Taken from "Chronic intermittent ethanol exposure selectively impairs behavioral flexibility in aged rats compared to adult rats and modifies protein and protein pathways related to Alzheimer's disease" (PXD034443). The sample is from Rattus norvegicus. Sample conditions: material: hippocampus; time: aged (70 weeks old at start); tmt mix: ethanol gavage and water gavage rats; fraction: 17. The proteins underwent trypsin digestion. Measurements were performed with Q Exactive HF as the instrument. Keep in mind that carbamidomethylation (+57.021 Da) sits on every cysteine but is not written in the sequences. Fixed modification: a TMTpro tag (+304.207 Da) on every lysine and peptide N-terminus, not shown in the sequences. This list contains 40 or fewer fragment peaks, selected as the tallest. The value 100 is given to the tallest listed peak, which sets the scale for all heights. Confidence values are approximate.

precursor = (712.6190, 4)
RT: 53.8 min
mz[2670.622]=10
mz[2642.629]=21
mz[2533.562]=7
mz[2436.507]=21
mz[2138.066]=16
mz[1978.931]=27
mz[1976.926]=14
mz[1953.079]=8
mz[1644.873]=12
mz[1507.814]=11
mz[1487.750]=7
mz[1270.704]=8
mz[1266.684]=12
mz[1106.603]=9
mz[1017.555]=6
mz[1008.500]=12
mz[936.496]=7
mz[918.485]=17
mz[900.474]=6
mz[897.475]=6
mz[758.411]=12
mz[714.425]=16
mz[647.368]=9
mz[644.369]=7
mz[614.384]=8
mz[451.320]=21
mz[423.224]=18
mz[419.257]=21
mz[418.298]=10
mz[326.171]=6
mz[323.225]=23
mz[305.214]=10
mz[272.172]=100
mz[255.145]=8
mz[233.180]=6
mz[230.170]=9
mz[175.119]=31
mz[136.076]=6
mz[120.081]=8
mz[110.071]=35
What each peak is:
120.081 F immonium
136.076 Y immonium
305.214 tag ion
419.257 b1
451.320 y1
614.384 y2
644.369 b3
758.411 b4
1487.750 y10-17
Top candidate: NPQNINPSSSQNSQNFATYK
ID confidence: high, 90%
Other possibilities: n/a
Mods: only the fixed ones | Elemental formula: C110[13C]14H193N31[15N]4O41 | Cleavages seen: 5 of 19 | Protein: Glutamate receptor 2 (Gria2, P19491) | Taxon: Rattus norvegicus | Measured neutral mass: 2846.447 Da